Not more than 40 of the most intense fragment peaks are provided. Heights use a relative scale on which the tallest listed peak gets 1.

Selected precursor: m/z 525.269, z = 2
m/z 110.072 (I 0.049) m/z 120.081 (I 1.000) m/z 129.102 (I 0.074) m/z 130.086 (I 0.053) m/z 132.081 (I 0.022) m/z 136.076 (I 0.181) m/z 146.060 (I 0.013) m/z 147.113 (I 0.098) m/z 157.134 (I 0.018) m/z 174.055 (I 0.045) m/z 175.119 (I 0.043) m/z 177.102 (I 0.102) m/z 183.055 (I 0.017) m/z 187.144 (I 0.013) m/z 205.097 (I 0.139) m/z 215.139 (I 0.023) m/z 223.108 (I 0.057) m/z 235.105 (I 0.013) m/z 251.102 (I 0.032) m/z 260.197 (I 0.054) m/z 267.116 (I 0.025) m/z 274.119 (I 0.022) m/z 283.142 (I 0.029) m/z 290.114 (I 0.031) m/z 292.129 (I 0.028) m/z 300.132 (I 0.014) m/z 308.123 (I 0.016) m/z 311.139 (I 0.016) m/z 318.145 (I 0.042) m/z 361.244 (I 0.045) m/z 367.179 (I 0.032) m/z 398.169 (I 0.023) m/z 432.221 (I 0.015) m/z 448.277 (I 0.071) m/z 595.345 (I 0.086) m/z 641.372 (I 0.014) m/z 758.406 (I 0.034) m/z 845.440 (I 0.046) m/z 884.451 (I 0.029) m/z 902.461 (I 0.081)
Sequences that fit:
* FGSYFSTLK	high, 99%
Formula: C51H72N10O14
Calculated mass: 1048.5229 Da
Intensity explained: 87%
Precursor neutral mass: 1048.523 Da
Order not fixed by the main ion series: none
Annotated peaks:
m/z 110.072 (I 0.049)(n/a) m/z 120.081 (I 1.000)(immonium F) m/z 129.102 (I 0.074)(y1-H2O) m/z 130.086 (I 0.053)(y1-NH3) m/z 132.081 (I 0.022)(n/a) m/z 136.076 (I 0.181)(immonium Y) m/z 146.060 (I 0.013)(n/a) m/z 147.113 (I 0.098)(y1) m/z 157.134 (I 0.018)(n/a) m/z 174.055 (I 0.045)(n/a) m/z 175.119 (I 0.043)(n/a) m/z 177.102 (I 0.102)(a2) m/z 183.055 (I 0.017)(n/a) m/z 187.144 (I 0.013)(internal-TL-CO) m/z 205.097 (I 0.139)(b2) m/z 215.139 (I 0.023)(internal-TL) m/z 223.108 (I 0.057)(internal-SY-CO) m/z 235.105 (I 0.013)(internal-FS) m/z 251.102 (I 0.032)(internal-SY) m/z 260.197 (I 0.054)(y2) m/z 267.116 (I 0.025)(n/a) m/z 274.119 (I 0.022)(b3-H2O) m/z 283.142 (I 0.029)(internal-YF-CO) m/z 290.114 (I 0.031)(internal-GSY-H2O) m/z 292.129 (I 0.028)(b3) m/z 300.132 (I 0.014)(n/a) m/z 308.123 (I 0.016)(internal-GSY) m/z 311.139 (I 0.016)(internal-YF) m/z 318.145 (I 0.042)(n/a) m/z 361.244 (I 0.045)(y3) m/z 367.179 (I 0.032)(n/a) m/z 398.169 (I 0.023)(internal-SYF) m/z 432.221 (I 0.015)(n/a) m/z 448.277 (I 0.071)(y4) m/z 595.345 (I 0.086)(y5) m/z 641.372 (I 0.014)(n/a) m/z 758.406 (I 0.034)(y6) m/z 845.440 (I 0.046)(y7) m/z 884.451 (I 0.029)(y8-H2O) m/z 902.461 (I 0.081)(y8)

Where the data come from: Species in the dataset: Spodoptera frugiperda and Trichoplusia ni. The sample: strain: Sf21; material: cells; extract: tryptic peptides, high pH reversed-phase prefractionated; method: MaxQuant Andromeda peak list, HCD FTMS. Proteolysis: trypsin. Processing: isotope clusters collapsed and converted to charge 1; other peaks left as measured.